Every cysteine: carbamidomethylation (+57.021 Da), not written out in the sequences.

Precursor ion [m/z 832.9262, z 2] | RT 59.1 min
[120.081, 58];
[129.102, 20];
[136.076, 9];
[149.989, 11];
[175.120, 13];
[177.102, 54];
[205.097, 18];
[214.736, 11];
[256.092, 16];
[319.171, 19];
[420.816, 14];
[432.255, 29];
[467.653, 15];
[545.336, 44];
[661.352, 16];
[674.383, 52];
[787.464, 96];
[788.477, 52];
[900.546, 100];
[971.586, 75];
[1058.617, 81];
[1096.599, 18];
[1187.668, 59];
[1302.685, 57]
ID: GFGTDESAIIELLGSR (99%)
PTMs: none; Chemical formula: C72H117N19O26; Calculated monoisotopic mass: 1663.8417 Da; Error: -2.3 ppm; Backbone bonds with an ion: 12 of 15; Source protein: Annexin (LOC106611643, A0ABM3F892)
Peak identities:
| m/z | ion |
|---|---|
| 120.081 | imm(F) |
| 175.120 | y(1) |
| 177.102 | a(2) |
| 205.097 | b(2) |
| 319.171 | y(3) |
| 432.255 | y(4) |
| 545.336 | y(5) |
| 674.383 | y(6) |
| 787.464 | y(7) |
| 900.546 | y(8) |
| 971.586 | y(9) |
| 1058.617 | y(10) |
| 1187.668 | y(11) |
| 1302.685 | y(12) |

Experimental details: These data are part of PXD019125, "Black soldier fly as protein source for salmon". Sample species: Salmo salar. Recorded for this sample: material: skin mucus; time: 7 weeks of feeding. The digestion used trypsin. How were the spectra acquired? On Q Exactive, using HCD.